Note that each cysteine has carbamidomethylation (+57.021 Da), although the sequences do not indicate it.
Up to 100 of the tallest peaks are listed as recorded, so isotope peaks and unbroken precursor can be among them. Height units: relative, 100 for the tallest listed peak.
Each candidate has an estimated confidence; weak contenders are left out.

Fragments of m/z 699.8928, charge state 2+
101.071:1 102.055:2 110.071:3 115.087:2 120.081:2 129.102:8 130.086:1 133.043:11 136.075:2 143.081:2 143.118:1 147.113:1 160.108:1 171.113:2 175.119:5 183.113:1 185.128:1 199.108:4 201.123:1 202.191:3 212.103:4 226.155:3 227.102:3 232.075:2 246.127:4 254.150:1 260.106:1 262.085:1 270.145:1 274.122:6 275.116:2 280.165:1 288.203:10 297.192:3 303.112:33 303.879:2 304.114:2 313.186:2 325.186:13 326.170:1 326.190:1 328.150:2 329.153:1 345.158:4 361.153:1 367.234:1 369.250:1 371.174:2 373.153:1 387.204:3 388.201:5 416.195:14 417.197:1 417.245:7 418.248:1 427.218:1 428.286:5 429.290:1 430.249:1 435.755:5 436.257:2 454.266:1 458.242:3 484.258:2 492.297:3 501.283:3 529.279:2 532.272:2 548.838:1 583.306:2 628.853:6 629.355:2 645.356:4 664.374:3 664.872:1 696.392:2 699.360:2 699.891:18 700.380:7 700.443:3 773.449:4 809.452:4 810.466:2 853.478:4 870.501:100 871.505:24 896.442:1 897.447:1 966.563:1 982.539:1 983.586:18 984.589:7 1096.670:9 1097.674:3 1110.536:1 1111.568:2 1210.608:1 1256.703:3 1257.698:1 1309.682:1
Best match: AACLLPKLDELR
Confidence: near certain, 99%
Next best: none close
Modified residues: only the fixed ones | Chemical formula: C61H107N17O18S | Mass error: +0.7 ppm | Explained intensity: 77% | Bond coverage: 11 of 11 | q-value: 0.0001 | Protein match: Albumin (ALB, P02768) | Residues: 199-210 | Organism: Homo sapiens | Precursor neutral mass: 1397.771 Da | Order not shown by the fragments: none
Peak assignments: 175.12 y(1)+, 288.20 y(2)+, 417.25 y(3)+, 532.27 y(4)+, 645.36 y(5)+, 773.45 y(6)+, 870.50 y(7)+, 435.76 y(7)++, 983.59 y(8)+, 492.30 y(8)++, 1096.67 y(9)+, 548.84 y(9)++, 1256.70 y(10)+, 628.85 y(10)++, 664.37 y(11)++, 143.08 b(2)+, 303.11 b(3)+, 416.20 b(4)+, 529.28 b(5)+, 982.54 b(9)+, 853.48 y(7)-NH3+, 966.56 y(8)-NH3+, 115.09 a(2)+, 275.12 a(3)+, 388.20 a(4)+, 501.28 a(5)+, 699.89 precursor++, 226.16 int(PK), 232.08 int(AC), 246.13 int(CL-CO), 274.12 int(CL), 345.16 int(ACL), 387.20 int(CLL), 454.27 int(PKLD), 458.24 int(ACLL), 484.26 int(CLLP), 583.31 int(PKLDE), 696.39 int(PKLDEL), 102.06 E immonium, 133.04 C(cam) immonium, 304.11 b(3)+ isotope, 417.20 b(4)+ isotope, 418.25 y(3)+ isotope, 436.26 y(7)++ isotope, 629.36 y(10)++ isotope, 664.87 y(11)++ isotope, 871.51 y(7)+ isotope, 984.59 y(8)+ isotope, 1097.67 y(9)+ isotope, 1257.70 y(10)+ isotope

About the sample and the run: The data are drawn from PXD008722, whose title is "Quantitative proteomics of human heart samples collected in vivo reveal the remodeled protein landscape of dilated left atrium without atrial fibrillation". The sample comes from Homo sapiens. Sample details: material: right atrium biopsy; clinical group: mitral valve regurgitation; fraction: 4. The peptides come from proteins digested with trypsin. Fragmentation: HCD; instrument: Q Exactive.